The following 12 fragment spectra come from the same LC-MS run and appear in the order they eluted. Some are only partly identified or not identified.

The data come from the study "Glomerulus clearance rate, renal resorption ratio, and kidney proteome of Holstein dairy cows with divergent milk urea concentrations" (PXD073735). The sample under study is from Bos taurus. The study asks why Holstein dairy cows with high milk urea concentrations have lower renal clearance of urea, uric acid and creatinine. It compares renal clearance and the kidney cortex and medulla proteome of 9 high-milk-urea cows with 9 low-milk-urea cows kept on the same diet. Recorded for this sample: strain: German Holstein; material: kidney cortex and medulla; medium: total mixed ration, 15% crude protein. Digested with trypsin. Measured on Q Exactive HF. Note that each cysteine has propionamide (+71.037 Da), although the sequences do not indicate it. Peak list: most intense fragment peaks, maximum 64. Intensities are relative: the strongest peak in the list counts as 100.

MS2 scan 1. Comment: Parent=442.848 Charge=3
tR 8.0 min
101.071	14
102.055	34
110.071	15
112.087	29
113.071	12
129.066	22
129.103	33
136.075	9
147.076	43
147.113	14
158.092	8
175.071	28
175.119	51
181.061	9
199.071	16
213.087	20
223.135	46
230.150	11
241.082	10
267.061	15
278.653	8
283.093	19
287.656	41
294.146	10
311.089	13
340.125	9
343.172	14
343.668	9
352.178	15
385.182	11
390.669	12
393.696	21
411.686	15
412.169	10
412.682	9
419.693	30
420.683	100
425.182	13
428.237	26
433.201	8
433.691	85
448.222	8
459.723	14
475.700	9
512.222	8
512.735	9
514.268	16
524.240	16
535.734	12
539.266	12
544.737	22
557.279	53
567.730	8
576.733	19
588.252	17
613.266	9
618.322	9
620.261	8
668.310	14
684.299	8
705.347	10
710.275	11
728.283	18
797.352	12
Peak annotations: 147.113: y1 | 294.146: y2 | 512.222: y4 | 613.266: y5 | 684.299: y6 | 475.700: y8++ | 576.733: y10++ | 620.261: y11++ | 175.071: b2 | 129.103: y1-H2O | 230.150: y2-CH4SO | 448.222: y4-CH4SO | 544.737: y10-CH4SO++ | 567.730: y10-H2O++ | 588.252: y11-CH4SO++ | 147.076: a2 | 102.055: Imm-E | 110.071: Imm-H
Candidate: SSSDHEATAM[+15.9949]M[+15.9949]K, highly likely

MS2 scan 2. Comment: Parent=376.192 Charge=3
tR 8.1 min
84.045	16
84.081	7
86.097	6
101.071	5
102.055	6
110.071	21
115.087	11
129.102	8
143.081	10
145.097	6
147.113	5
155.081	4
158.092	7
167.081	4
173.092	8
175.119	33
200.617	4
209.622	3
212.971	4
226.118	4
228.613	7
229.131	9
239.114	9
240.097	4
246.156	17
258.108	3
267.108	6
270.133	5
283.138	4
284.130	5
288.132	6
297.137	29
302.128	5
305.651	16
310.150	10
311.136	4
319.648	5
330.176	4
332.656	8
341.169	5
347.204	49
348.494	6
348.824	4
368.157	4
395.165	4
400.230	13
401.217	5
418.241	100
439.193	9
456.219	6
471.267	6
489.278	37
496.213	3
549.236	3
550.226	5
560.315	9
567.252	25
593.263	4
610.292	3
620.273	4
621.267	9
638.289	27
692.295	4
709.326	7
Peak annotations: 175.119: y1 | 246.156: y2 | 347.204: y3 | 418.241: y4 | 209.622: y4++ | 489.278: y5 | 560.315: y6 | 173.092: b2 | 310.150: b3 | 439.193: b4 | 567.252: b5 | 284.130: b5++ | 638.289: b6 | 319.648: b6++ | 709.326: b7 | 158.092: y1-NH3 | 229.131: y2-NH3 | 330.176: y3-NH3 | 400.230: y4-H2O | 401.217: y4-NH3 | 200.617: y4-H2O++ | 471.267: y5-H2O | 155.081: b2-H2O | 549.236: b5-H2O | 550.226: b5-NH3 | 620.273: b6-H2O | 621.267: b6-NH3 | 311.136: b6-NH3++ | 692.295: b7-NH3 | 145.097: a2 | 610.292: a6 | 115.087: int(AA-CO) | 143.081: int(AA) | 239.114: int(TH) | 240.097: int(EQ-H2O) | 258.108: int(EQ) | 267.108: int(HE) | 368.157: int(THE) | 395.165: int(HEQ) | 496.213: int(THEQ) | 84.045: Imm-E-H2O | 101.071: Imm-Q | 102.055: Imm-E | 110.071: Imm-H
Candidate: ATHEQAAATAR, almost certain

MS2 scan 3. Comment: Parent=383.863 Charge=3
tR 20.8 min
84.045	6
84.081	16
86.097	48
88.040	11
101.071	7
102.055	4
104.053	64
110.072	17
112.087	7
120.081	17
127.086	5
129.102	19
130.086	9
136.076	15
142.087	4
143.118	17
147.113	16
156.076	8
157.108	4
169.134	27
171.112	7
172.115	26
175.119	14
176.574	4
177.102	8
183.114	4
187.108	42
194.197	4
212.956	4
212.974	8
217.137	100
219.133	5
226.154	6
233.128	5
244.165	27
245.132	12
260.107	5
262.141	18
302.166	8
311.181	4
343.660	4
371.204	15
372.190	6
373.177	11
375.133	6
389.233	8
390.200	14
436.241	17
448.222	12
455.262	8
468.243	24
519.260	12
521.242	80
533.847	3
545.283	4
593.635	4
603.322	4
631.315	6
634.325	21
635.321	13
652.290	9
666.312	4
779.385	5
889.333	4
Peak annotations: 147.113: y1 | 244.165: y2 | 448.222: y4 | 519.260: y5 | 468.243: y8++ | 371.204: b3 | 631.315: b5 | 129.102: y1-H2O | 130.086: y1-NH3 | 226.154: y2-H2O | 455.262: y5-CH4SO | 436.241: y8-CH4SO++ | 177.102: b3-H2O++ | 88.040: a1 | 187.108: a2 | 603.322: a5 | 84.081: Imm-K-NH3 | 104.053: Imm-M | 112.087: Imm-R-NH3 | 136.076: Imm-Y
Candidate: DVRPYAGM[+15.9949]PK, almost certain

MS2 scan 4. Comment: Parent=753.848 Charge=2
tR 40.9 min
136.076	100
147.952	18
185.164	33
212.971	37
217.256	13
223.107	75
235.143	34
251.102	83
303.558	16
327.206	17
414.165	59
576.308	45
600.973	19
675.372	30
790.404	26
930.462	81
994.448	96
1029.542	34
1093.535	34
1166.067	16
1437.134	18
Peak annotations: 576.308: y6 | 675.372: y7 | 790.404: y8 | 1093.535: y11 | 251.102: b2 | 414.165: b3 | 930.462: y10-CH4SO | 223.107: a2 | 136.076: Imm-Y
Candidate: SYYVGM[+15.9949]DVGTGSVR, highly likely

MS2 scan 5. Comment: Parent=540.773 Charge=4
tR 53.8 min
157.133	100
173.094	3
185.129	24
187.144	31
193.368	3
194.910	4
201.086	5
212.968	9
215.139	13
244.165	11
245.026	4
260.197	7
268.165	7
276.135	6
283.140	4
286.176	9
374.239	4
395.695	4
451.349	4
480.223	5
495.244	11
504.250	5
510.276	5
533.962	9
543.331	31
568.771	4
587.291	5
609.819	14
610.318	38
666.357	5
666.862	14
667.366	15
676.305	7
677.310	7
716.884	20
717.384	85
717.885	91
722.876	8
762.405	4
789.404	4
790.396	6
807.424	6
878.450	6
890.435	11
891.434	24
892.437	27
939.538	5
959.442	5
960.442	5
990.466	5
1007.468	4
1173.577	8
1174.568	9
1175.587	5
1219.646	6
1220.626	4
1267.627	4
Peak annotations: 244.165: y2 | 807.424: b7 | 878.450: b8 | 504.250: b9++ | 1007.468: b18++ | 789.404: b7-H2O | 790.396: b7-NH3 | 395.695: b7-NH3++ | 990.466: b9-NH3 | 495.244: b9-H2O++ | 568.771: b10-H2O++
Candidate: QPRPQEAAEFQAEFVSTPK, highly likely

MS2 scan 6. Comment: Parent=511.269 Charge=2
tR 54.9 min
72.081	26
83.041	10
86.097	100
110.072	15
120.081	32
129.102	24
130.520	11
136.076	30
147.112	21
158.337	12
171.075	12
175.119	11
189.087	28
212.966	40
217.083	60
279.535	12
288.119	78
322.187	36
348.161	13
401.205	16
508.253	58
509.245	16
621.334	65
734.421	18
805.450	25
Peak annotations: 175.119: y1 | 322.187: y2 | 508.253: y4 | 621.334: y5 | 734.421: y6 | 805.450: y7 | 217.083: b2 | 288.119: b3 | 401.205: b4 | 189.087: a2 | 86.097: Imm-L/I | 120.081: Imm-F
Candidate: TDALIGEFR, almost certain

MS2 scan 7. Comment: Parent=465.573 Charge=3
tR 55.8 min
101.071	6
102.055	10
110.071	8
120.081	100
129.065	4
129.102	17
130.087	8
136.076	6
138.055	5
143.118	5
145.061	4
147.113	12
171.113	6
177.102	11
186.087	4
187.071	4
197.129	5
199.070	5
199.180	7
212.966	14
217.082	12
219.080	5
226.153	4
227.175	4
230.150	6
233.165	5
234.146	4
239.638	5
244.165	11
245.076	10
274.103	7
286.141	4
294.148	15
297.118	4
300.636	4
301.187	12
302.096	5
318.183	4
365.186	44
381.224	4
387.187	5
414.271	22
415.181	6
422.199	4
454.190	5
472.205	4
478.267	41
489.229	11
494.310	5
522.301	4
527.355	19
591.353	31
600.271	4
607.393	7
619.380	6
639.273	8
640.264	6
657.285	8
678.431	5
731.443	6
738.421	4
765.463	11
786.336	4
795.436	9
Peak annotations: 147.113: y1 | 294.148: y2 | 365.186: y3 | 478.267: y4 | 239.638: y4++ | 591.353: y5 | 738.421: y6 | 795.436: y7 | 171.113: b2 | 286.141: b3 | 415.181: b4 | 472.205: b5 | 600.271: b6 | 657.285: b7 | 129.102: y1-H2O | 130.087: y1-NH3 | 230.150: y2-CH4SO | 301.187: y3-CH4SO | 414.271: y4-CH4SO | 527.355: y5-CH4SO | 731.443: y7-CH4SO | 454.190: b5-H2O | 639.273: b7-H2O | 640.264: b7-NH3 | 786.336: b8-H2O | 143.118: a2 | 387.187: a4 | 186.087: int(GQ) | 187.071: int(EG) | 199.180: int(LI-CO) | 217.082: int(DE-CO) | 219.080: int(AM[+15.9949]) | 227.175: int(LI) | 245.076: int(DE) | 302.096: int(GDE) | 318.183: int(GFL) | 101.071: Imm-Q | 102.055: Imm-E | 120.081: Imm-F
Candidate: IGDEGQGFLIAM[+15.9949]K, almost certain

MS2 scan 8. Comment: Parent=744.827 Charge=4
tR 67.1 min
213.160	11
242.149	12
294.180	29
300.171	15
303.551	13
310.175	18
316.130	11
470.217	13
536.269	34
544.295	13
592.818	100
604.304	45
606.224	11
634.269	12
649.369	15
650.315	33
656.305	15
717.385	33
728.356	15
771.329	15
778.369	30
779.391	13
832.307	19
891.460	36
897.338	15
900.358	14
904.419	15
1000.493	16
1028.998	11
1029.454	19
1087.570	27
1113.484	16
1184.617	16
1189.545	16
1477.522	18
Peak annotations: 310.175: y2 | 536.269: y4 | 650.315: y5 | 778.369: y6 | 891.460: y7 | 1087.570: y9 | 544.295: y9++ | 1184.617: y10 | 592.818: y10++ | 470.217: b4 | 656.305: b5 | 771.329: b6 | 900.358: b7 | 1477.522: b12 | 832.307: b13++ | 213.160: int(VI) | 242.149: int(IQ) | 294.180: int(PPV) | 316.130: int(EW)
Candidate: KPEDWDEEM[+15.9949]DGEWEPPVIQNPEYK, almost certain

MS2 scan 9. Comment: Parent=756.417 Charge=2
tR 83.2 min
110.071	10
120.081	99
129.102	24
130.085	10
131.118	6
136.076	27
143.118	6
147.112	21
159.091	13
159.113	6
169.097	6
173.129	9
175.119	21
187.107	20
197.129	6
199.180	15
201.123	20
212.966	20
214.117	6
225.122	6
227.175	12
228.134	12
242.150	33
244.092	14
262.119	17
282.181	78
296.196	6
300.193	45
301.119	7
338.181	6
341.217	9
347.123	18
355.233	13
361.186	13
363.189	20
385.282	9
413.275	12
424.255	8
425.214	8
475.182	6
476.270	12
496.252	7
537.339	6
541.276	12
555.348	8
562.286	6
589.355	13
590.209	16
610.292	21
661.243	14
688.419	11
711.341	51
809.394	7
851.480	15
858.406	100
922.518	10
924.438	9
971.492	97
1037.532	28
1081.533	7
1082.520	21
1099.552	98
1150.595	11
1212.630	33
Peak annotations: 175.119: y1 | 338.181: y2 | 425.214: y3 | 496.252: y4 | 610.292: y5 | 711.341: y6 | 858.406: y7 | 971.492: y8 | 1099.552: y9 | 1212.630: y10 | 187.107: b2 | 300.193: b3 | 413.275: b4 | 1081.533: y9-H2O | 1082.520: y9-NH3 | 541.276: y9-H2O++ | 169.097: b2-H2O | 282.181: b3-H2O | 159.113: a2 | 385.282: a4 | 173.129: int(SI-CO) | 199.180: int(II-CO) | 201.123: int(SI) | 227.175: int(II) | 242.150: int(IQ) | 355.233: int(IIQ) | 120.081: Imm-F | 136.076: Imm-Y
Candidate: VSIIQLFTNASYR, almost certain

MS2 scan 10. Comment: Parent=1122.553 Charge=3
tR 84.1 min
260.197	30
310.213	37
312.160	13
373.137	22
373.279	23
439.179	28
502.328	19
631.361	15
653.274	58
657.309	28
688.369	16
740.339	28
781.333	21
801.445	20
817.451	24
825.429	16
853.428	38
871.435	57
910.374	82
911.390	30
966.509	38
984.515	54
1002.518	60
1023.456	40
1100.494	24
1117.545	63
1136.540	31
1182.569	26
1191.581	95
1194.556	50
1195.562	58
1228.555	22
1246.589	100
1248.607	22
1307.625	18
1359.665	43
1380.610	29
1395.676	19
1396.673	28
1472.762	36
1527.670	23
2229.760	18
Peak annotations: 260.197: y2 | 373.279: y3 | 502.328: y4 | 631.361: y5 | 817.451: y6 | 1002.518: y8 | 1117.545: y9 | 1246.589: y10 | 1359.665: y11 | 1472.762: y12 | 1191.581: y20++ | 871.435: b8 | 984.515: b9 | 1228.555: y10-H2O | 1182.569: y20-H2O++ | 310.213: b3-H2O | 853.428: b8-H2O | 966.509: b9-H2O | 439.179: int(PPED) | 653.274: int(PPEDVD)
Candidate: LTIIGEEDLPPEDVDQELIEDGQWEEILK, highly likely

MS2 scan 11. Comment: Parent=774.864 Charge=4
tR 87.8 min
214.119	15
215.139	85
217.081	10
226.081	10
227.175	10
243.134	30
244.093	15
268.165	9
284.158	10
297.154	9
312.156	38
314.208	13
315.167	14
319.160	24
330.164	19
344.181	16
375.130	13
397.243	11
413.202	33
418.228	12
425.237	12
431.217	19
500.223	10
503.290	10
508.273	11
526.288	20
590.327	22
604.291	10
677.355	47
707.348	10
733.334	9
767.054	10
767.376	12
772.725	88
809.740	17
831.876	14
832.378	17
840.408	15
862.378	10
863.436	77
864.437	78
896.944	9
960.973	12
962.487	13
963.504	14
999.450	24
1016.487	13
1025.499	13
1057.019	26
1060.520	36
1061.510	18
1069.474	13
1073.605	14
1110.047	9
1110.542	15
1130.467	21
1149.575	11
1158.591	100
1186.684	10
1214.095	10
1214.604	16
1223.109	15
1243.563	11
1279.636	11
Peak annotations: 503.290: y4 | 590.327: y5 | 677.355: y6 | 863.436: y7 | 214.119: b2 | 315.167: b3 | 297.154: b3-H2O | 864.437: y7 iso1
Candidate: VNTLSQELHSEFMEVM[+15.9949]NEVWSSSQIR, about even / VNTLSQELHSEFM[+15.9949]EVMNEVWSSSQIR, less likely
Too few site-determining ions to place the modification firmly.

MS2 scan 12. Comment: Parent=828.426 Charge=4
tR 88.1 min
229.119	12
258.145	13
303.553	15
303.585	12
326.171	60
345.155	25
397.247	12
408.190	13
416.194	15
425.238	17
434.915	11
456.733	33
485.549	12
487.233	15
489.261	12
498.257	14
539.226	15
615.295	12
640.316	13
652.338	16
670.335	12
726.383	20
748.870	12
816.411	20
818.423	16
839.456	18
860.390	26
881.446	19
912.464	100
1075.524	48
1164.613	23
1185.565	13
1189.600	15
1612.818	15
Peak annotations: 652.338: y5 | 912.464: y7 | 456.733: y7++ | 1075.524: y8 | 1612.818: y13 | 345.155: b4 | 416.194: b5 | 487.233: b6 | 615.295: b7 | 860.390: b10 | 258.145: y2-NH3 | 229.119: int(VE) | 326.171: int(PLD) | 408.190: int(PYF) | 425.238: int(PLDV) | 539.226: int(PYFM)
Candidate: AAMAAAQSGTPGPVFVELPLDVLYPYFMVQK, highly likely